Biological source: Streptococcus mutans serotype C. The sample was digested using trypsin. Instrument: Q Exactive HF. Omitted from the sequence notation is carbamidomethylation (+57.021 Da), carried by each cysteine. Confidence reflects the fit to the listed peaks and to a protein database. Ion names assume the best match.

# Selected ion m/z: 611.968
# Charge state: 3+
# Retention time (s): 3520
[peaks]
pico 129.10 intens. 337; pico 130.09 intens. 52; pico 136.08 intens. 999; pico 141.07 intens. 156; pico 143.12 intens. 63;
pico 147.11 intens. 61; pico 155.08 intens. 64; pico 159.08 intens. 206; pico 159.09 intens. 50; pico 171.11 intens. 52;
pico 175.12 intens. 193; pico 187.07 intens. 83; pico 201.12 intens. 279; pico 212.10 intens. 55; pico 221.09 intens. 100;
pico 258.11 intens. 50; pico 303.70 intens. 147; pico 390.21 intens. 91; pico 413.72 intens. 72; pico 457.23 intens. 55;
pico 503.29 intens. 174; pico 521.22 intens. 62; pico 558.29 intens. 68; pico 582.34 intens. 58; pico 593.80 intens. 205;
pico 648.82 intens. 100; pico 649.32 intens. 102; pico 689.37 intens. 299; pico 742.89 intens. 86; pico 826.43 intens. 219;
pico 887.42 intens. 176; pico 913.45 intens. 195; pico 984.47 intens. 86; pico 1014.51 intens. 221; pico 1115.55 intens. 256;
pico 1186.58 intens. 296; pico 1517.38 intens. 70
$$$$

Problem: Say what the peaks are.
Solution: 175.12 (y1), 390.21 (y3), 503.29 (y4), 689.37 (y5), 826.43 (y6), 413.72 (y6^2+), 913.45 (y7), 457.23 (y7^2+), 1014.51 (y8), 1115.55 (y9), 558.29 (y9^2+), 1186.58 (y10), 593.80 (y10^2+), 742.89 (y13^2+), 187.07 (b2), 648.82 (y11-H2O^2+), 649.32 (y11-NH3^2+), 159.08 (a2), 143.12 (internal-GL-CO), 171.11 (internal-GL), 221.09 (internal-YG), 136.08 (Imm-Y), 159.09 (Imm-W)

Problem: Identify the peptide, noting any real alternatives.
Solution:
- GEYGLQATTSHWITNR, probability 99%

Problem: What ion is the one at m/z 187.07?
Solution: The peak at m/z 187.07 belongs to b2, i.e. the first 2 residues (GE), charge 1+.